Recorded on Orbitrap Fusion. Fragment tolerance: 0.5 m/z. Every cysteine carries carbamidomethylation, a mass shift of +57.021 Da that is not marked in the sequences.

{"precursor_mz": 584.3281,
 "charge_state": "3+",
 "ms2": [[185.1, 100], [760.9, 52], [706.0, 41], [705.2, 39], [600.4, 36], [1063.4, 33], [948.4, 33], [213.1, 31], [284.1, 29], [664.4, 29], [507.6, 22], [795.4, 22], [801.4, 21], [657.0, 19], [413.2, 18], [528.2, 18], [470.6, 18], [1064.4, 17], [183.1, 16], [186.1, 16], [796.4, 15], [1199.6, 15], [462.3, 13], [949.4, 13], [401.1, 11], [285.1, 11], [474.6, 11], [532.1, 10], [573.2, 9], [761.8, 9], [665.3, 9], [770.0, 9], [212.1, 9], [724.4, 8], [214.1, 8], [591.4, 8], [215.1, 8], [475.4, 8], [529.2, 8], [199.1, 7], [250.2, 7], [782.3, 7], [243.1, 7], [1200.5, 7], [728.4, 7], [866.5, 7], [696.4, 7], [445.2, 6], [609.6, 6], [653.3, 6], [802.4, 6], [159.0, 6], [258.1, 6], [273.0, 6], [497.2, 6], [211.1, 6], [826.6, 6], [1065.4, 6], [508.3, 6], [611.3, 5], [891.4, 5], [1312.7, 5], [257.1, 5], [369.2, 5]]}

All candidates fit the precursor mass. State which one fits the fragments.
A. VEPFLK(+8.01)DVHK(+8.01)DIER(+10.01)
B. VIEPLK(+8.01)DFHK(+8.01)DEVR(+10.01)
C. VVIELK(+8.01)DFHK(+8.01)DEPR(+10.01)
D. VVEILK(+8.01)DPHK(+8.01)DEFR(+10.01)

It is B, VIEPLK(+8.01)DFHK(+8.01)DEVR(+10.01). Count of matched b and y ions: 4 for A, 20 for B, 3 for C and 3 for D.

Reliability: 99%
Peaks accounted for:
mz,ion
185.1,y1
213.1,b2
284.1,y2
401.1,y6++
413.2,y3
470.6,y11+++
474.6,y7++
528.2,y4
529.2,y4 isotope
532.1,y8++
591.4,y9-H2O++
600.4,y9++
657.0,y10++
664.4,y5
665.3,y5 isotope
696.4,y11-H2O++
705.2,y11++
760.9,y12-H2O++
770.0,y12++
801.4,y6
802.4,y6 isotope
826.6,y13++
948.4,y7
949.4,y7 isotope
1063.4,y8
1064.4,y8 isotope
1199.6,y9
1200.5,y9 isotope
1312.7,y10